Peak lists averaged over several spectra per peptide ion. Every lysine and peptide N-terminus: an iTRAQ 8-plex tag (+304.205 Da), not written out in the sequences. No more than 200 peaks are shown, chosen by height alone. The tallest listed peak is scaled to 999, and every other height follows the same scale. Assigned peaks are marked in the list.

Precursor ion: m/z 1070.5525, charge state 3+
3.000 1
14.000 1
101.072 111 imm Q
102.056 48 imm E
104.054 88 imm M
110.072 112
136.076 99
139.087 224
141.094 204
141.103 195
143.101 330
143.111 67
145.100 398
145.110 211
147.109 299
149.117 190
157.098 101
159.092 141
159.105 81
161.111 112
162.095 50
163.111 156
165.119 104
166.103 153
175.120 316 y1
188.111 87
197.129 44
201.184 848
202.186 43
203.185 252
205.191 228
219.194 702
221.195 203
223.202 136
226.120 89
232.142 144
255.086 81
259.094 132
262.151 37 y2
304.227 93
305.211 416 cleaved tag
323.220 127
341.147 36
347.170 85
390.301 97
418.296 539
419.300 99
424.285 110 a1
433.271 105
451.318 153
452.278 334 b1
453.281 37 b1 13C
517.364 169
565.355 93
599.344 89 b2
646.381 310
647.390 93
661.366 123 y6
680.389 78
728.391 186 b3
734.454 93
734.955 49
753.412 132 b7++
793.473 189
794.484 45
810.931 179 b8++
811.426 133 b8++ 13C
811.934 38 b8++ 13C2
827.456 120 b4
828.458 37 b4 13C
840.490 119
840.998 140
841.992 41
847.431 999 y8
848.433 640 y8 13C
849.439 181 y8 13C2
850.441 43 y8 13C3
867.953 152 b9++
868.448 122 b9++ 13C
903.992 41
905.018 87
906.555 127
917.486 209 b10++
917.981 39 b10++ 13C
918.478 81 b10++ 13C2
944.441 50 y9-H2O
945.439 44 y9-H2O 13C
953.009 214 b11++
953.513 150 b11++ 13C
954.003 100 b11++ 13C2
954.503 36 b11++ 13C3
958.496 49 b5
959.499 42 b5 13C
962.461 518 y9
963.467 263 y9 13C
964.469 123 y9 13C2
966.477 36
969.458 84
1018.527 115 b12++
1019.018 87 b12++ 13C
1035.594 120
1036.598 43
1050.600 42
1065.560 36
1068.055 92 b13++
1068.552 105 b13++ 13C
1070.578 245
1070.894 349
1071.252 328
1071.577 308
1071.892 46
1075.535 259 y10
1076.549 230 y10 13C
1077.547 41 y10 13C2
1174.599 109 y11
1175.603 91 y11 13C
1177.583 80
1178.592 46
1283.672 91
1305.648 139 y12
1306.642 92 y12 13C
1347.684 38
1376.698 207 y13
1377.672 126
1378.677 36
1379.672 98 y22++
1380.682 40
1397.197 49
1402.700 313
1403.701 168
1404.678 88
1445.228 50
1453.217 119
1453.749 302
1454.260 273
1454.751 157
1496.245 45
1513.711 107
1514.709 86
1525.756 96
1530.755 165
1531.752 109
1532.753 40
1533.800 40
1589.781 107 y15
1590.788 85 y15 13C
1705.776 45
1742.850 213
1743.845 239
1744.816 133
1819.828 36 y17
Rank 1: FFEVMKDDNVAMVIN(deam)GEQGTISR [99%]
Mods: deamidation on N15
Elemental formula: C126[13C]14H225N35[15N]2O44S2
Explained intensity: 37%
Bonds covered: 18 of 22

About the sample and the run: Sample: Escherichia coli. Fragmentation | HCD.